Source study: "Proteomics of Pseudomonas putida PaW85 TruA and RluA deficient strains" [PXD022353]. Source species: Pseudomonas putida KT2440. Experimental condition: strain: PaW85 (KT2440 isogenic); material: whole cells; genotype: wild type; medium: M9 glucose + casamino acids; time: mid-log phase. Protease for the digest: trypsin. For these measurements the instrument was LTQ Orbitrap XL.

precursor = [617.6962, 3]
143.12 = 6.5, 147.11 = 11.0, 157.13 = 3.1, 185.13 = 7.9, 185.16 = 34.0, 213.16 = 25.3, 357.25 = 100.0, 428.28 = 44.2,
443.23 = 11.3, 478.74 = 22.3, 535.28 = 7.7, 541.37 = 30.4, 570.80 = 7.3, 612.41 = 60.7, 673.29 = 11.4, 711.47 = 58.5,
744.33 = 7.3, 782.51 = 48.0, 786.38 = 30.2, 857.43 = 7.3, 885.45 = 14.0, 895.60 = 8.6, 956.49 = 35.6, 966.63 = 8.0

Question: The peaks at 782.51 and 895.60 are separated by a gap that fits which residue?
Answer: The distance between the peaks is 113.09, which fits the residue mass of leucine or isoleucine (L/I), 113.08.

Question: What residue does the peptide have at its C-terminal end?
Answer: Residue: lysine (K).

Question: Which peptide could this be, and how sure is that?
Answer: IVSPC(cam)SAAVALAVALAPLK (confident, 99%)

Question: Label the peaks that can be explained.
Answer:
ion	m/z
y1	147.11
internal AL-CO	157.13
internal AL	185.13
a2	185.16
b2	213.16
y3	357.25
y4	428.28
y5	541.37
y6	612.41
y7	711.47
y8	782.51
b8	786.38
b9	885.45
y9	895.60
b10	956.49
y10	966.63

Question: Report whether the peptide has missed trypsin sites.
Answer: No.

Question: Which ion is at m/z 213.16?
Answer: For m/z 213.16, the assignment is b2: the first 2 residues (IV), charge 1+.